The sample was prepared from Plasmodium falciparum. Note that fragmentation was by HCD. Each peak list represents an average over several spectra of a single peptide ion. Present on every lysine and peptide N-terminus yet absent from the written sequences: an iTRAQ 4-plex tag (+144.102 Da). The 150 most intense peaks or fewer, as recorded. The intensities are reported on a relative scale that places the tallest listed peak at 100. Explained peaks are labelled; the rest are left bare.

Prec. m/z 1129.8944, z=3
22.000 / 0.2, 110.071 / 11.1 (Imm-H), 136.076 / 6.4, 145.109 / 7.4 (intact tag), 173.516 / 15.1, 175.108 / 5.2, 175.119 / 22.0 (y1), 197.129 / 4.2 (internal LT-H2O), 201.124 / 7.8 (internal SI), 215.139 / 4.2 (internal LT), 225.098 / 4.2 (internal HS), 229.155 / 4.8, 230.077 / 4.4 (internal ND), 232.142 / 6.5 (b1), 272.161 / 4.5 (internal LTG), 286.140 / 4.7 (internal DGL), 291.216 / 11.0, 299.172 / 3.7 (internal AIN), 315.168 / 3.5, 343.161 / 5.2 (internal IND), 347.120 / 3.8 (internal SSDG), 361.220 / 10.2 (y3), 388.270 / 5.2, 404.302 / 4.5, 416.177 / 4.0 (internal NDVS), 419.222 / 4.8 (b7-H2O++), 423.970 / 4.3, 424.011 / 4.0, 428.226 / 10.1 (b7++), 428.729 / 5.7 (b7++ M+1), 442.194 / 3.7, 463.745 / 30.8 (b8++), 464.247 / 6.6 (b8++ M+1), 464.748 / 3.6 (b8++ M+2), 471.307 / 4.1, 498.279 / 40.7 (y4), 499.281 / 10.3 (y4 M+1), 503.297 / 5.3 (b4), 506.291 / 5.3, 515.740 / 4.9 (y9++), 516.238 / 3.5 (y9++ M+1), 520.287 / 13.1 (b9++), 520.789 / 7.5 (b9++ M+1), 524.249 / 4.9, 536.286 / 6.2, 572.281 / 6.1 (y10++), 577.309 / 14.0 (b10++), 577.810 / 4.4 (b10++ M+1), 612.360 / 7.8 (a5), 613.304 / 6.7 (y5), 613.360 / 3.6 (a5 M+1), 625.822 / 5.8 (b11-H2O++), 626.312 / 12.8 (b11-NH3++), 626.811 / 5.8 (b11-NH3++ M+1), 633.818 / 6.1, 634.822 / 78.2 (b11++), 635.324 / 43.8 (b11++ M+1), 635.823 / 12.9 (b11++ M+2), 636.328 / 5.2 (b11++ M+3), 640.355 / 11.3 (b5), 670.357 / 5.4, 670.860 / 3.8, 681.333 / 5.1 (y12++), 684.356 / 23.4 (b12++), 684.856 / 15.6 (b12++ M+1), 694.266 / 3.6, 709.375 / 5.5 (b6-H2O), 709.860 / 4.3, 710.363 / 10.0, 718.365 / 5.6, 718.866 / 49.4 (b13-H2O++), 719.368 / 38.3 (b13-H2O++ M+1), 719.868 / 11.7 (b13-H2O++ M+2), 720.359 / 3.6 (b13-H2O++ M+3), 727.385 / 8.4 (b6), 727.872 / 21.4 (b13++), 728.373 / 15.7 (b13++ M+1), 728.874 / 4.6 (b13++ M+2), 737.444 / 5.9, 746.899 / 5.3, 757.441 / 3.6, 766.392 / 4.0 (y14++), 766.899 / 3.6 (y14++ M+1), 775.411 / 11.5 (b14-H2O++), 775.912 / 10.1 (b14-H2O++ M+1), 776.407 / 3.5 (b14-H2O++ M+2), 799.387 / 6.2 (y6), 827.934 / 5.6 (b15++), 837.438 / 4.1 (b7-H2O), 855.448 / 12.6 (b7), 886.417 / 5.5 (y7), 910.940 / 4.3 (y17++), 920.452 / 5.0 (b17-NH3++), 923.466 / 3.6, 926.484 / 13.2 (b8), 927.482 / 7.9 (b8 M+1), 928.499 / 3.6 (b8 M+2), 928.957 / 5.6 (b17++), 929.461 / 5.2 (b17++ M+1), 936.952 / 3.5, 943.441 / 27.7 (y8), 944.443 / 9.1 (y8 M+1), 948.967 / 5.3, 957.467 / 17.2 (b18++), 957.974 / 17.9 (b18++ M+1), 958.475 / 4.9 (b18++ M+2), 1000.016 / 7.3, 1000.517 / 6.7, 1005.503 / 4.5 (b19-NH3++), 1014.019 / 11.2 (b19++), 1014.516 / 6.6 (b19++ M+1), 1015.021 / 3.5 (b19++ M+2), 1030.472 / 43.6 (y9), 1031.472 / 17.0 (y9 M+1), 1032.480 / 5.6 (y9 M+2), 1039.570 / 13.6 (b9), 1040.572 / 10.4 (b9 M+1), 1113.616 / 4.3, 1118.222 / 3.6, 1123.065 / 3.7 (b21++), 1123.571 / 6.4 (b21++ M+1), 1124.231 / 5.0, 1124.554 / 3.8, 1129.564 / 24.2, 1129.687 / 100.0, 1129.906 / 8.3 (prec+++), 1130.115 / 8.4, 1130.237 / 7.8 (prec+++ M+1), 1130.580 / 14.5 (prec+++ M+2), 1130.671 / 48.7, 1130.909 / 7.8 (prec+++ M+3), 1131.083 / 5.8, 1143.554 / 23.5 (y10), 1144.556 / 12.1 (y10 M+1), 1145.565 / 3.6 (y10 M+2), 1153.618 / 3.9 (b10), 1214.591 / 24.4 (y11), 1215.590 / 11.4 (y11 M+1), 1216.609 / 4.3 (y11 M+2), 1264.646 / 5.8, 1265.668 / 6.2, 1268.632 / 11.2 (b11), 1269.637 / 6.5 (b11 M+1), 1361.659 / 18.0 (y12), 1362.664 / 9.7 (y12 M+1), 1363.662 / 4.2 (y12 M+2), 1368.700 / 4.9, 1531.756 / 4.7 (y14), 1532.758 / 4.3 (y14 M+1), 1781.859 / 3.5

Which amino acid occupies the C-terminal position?
Arginine, i.e. R.

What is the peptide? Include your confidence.
SLTGHSQAINDVSISSDGLFALSGSWDHSVR, probability 99%

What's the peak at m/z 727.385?
The peak at m/z 727.385 comes from b6, that is, the first 6 residues (SLTGHS), charge 1+.

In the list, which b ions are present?
b1, b4, b5, b6, b7, b8, b9, b10, b11, b12, b13, b15, b17, b18, b19 and b21.

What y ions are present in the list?
y1, y3, y4, y5, y6, y7, y8, y9, y10, y11, y12, y14 and y17.